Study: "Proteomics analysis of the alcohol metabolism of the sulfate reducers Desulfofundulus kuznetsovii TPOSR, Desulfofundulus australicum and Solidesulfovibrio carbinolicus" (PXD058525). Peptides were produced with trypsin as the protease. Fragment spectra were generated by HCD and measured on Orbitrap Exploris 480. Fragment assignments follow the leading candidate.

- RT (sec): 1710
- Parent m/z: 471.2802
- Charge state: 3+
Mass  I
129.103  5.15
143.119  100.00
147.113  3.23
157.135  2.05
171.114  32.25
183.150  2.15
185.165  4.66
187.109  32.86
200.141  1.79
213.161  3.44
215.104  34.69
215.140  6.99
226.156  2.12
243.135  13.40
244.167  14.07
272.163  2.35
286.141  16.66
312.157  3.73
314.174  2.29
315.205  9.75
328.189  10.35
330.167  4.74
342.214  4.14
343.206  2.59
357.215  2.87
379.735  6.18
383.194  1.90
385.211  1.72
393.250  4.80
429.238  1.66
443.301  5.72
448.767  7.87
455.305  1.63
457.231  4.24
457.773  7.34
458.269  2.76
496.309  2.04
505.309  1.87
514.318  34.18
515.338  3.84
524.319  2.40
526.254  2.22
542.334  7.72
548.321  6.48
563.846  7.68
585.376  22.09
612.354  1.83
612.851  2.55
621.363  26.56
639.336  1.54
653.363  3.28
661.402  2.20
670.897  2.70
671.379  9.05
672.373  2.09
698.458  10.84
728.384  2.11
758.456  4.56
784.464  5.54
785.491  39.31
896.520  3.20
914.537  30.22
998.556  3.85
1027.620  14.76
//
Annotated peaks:
y_1 +K: 147.113
y_2 +P: 244.167
y_3 +A: 315.205
y_4 +K: 443.301
y_6 +AA: 585.376
y_7 +L: 698.458
y_8 +S: 785.491
y_8^2: 393.250
y_9 +E: 914.537
y_9^2: 457.773
y_10 +L: 1027.620
y_10^2: 514.318
y_11^2 +V: 563.846
y_12^2 +D: 621.363
y_13^2 +V: 670.897
b_2 +AV: 171.114
b_3 +D: 286.141
b_4 +V: 385.211
y_1-18: 129.103
y_2-18: 226.156
y_9-18: 896.520
y_9-18^2: 448.767
y_10-18^2: 505.309
y_12-18^2: 612.354
y_12-17^2: 612.851
a_2: 143.119
a_4: 357.215
int(VL-28): 185.165
int(VD-28): 187.109
int(AK): 200.141
int(VL): 213.161
int(VD): 215.104
int(LE-28): 215.140
int(LE): 243.135
int(SLA): 272.163
int(LES-18): 312.157
int(VDV): 314.174
int(DVL): 328.189
int(LES): 330.167
int(AAKA): 342.214
int(VLES): 429.238
int(DVLE): 457.231
Best hit: AVDVLESLAAKAPK - 0.99
Modifications: none; Theoretical neutral mass: 1410.8082 Da; Precursor mass error: +7.5 ppm; Share of listed intensity explained: 87%; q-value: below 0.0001; Neutral mass: 1410.819 Da; Stretches of unproven order: none